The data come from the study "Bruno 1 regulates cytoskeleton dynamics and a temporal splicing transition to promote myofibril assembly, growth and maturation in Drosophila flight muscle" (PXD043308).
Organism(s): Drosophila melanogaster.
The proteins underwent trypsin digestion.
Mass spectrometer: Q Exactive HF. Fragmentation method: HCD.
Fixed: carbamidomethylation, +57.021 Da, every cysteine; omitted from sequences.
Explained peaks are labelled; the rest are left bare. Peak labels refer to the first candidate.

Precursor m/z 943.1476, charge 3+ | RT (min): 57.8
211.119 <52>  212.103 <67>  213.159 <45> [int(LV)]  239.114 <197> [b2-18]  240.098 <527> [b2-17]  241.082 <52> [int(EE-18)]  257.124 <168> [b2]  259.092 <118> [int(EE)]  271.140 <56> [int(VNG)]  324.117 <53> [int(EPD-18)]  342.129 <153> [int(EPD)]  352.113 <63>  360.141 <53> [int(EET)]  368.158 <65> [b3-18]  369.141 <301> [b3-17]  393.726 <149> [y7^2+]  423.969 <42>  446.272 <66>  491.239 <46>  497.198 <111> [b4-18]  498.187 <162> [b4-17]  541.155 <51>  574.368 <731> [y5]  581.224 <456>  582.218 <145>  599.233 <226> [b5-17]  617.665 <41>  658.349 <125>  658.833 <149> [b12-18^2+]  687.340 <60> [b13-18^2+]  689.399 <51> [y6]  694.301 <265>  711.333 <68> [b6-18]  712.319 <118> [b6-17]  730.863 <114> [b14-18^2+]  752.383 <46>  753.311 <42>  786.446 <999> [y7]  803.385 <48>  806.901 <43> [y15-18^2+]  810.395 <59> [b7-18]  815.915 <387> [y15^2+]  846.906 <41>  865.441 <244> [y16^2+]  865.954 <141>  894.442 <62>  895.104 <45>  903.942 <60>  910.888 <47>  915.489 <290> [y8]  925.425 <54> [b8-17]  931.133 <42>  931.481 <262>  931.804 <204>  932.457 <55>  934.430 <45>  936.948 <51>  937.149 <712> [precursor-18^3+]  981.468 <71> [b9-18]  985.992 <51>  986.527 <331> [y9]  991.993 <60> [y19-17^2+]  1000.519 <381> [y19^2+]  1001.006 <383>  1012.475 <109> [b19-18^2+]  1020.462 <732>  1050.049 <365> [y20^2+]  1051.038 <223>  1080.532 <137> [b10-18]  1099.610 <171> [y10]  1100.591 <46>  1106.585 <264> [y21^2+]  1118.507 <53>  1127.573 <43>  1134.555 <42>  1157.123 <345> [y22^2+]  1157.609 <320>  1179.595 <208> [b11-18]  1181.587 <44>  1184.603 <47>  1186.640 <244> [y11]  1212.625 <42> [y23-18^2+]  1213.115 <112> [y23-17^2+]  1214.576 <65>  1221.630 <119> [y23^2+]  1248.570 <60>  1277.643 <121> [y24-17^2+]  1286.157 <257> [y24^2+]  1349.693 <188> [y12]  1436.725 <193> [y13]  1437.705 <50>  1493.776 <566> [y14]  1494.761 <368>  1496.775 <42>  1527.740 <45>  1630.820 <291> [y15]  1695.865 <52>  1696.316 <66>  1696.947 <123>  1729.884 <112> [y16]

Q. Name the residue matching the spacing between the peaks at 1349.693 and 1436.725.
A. Observed 87.032, residue mass 87.032, matched to serine (S).

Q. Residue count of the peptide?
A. Residues: 26.

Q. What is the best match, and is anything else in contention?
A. QQEETLVNGVVHGSYSLAEPDGTIRK
Posterior probability: 99%

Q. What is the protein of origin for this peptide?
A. IP07124p (CG15008, Q4V5H9), residues 122 to 147 (other genes whose proteins hold it: 1).

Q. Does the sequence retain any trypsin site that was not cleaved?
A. Yes, 1: after R25.